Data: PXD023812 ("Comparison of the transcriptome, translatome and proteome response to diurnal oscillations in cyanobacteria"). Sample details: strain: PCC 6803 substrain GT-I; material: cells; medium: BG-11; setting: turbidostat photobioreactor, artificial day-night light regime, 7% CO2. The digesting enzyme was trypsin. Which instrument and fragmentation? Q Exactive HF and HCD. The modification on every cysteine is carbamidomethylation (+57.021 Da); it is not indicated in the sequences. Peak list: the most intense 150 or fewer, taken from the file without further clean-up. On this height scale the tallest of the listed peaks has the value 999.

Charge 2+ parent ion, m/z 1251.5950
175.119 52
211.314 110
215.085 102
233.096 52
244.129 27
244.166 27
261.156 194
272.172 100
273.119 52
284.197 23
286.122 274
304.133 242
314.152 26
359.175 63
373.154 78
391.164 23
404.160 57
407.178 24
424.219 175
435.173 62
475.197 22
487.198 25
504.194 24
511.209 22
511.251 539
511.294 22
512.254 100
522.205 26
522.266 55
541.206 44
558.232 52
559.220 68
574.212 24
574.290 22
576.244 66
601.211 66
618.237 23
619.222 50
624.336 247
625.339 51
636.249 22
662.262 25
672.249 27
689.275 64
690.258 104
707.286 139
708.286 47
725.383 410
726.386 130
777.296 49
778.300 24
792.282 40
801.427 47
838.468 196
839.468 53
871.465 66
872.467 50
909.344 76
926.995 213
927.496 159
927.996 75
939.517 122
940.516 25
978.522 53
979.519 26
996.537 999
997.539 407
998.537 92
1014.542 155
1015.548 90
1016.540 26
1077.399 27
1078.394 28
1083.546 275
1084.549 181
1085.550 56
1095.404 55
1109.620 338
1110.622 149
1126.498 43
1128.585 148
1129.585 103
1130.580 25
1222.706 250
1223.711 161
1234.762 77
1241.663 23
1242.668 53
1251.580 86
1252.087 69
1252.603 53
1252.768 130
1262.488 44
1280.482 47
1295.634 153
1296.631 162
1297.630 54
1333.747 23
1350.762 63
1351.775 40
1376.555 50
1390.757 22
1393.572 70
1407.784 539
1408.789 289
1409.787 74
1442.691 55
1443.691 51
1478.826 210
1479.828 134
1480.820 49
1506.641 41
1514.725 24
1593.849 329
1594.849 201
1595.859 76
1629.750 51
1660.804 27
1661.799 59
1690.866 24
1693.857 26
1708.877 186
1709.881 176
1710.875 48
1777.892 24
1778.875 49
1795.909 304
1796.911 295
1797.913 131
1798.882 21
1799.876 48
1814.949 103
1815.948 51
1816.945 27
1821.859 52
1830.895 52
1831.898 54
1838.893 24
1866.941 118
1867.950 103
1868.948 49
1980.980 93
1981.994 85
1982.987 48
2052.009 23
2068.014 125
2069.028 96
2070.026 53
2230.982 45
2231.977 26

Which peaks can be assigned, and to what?
261.156 y2 +NK, 424.219 y3 +Y, 511.251 y4 +S, 624.336 y5 +L, 725.383 y6 +T, 838.468 y7 +L, 939.517 y8 +T, 996.537 y9 +G, 1109.620 y10 +I, 1222.706 y11 +L, 1350.762 y12 +Q, 1407.784 y13 +G, 1478.826 y14 +A, 1593.849 y15 +N(deam), 1708.877 y16 +D, 1795.909 y17 +S, 1866.941 y18 +A, 1980.980 y19 +N, 2068.014 y20 +S, 233.096 b2 +MT, 304.133 b3 +A, 435.173 b4 +M, 522.205 b5 +S, 636.249 b6 +N, 707.286 b7 +A, 909.344 b9 +SD, 1095.404 b11 +N(deam)A, 1280.482 b13 +GQ, 1393.572 b14 +L, 244.129 y2-NH3, 978.522 y9-H2O, 1333.747 y12-NH3, 1390.757 y13-NH3, 1690.866 y16-H2O, 1777.892 y17-H2O, 1778.875 y17-NH3, 215.085 b2-H2O, 286.122 b3-H2O, 504.194 b5-H2O, 618.237 b6-H2O, 619.222 b6-NH3, 689.275 b7-H2O, 690.258 b7-NH3, 777.296 b8-NH3, 1077.399 b11-H2O, 1262.488 b13-H2O, 1376.555 b14-NH3, 407.178 a4, 273.119 internal-SNA, 284.197 internal-LIG, 391.164 internal-TAMS, 404.160 internal-AMSN, 512.254 y4 13C, 625.339 y5 13C, 708.286 b7 13C, 726.386 y6 13C, 778.300 b8-NH3 13C, 839.468 y7 13C, 940.516 y8 13C, 979.519 y9-H2O 13C, 997.539 y9 13C, 998.537 y9 13C2, 1078.394 b11-H2O 13C, 1110.622 y10 13C, 1223.711 y11 13C, 1351.775 y12 13C, 1408.789 y13 13C, 1409.787 y13 13C2, 1479.828 y14 13C, 1480.820 y14 13C2, 1594.849 y15 13C, 1595.859 y15 13C2, 1709.881 y16 13C, 1710.875 y16 13C2, 1796.911 y17 13C, 1797.913 y17 13C2, 1867.950 y18 13C, 1868.948 y18 13C2, 1981.994 y19 13C, 1982.987 y19 13C2, 2069.028 y20 13C, 2070.026 y20 13C2

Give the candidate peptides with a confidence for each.
1. MTAMSNASDN(deam)AGQLIGTLTLSYNK (prob. 99%)

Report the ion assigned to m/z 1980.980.
The peak at m/z 1980.980 is assigned to y19, which represents the last 19 residues (NASDNAGQLIGTLTLSYNK), charge 1+.